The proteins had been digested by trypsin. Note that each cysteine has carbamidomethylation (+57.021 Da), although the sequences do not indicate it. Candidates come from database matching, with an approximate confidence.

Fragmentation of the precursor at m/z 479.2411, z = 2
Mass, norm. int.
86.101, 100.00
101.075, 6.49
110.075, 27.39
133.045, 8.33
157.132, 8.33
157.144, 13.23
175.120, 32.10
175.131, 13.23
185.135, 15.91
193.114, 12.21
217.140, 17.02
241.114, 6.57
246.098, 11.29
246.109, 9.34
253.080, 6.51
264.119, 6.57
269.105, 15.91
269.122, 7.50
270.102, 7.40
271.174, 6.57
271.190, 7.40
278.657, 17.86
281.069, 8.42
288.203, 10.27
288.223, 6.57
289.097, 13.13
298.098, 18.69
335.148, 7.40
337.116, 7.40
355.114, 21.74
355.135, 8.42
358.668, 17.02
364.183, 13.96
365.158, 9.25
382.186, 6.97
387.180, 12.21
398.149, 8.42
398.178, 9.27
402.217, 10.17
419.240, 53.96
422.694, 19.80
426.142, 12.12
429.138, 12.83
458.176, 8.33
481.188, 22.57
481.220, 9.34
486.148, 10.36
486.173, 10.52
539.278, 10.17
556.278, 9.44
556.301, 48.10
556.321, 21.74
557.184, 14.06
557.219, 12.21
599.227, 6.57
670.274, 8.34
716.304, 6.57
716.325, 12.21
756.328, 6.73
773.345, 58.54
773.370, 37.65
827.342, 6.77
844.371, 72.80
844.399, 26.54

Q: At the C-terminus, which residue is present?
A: Arginine (R)

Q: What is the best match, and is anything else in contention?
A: IAGCHMIR (99%)

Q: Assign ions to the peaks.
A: 157.132 [a2]; 175.120 [y1]; 271.174 [y2-NH3]; 278.657 [y4++]; 288.203 [y2]; 289.097 [int. AGC]; 355.114 [int. GCH]; 358.668 [y5++]; 382.186 [int. HMI]; 387.180 [y6++]; 402.217 [y3-NH3]; 419.240 [y3]; 422.694 [y7++]; 429.138 [int. CHM]; 539.278 [y4-NH3]; 556.301 [y4]; 670.274 [b6]; 716.325 [y5]; 756.328 [y6-NH3]; 773.345 [y6]; 844.399 [y7]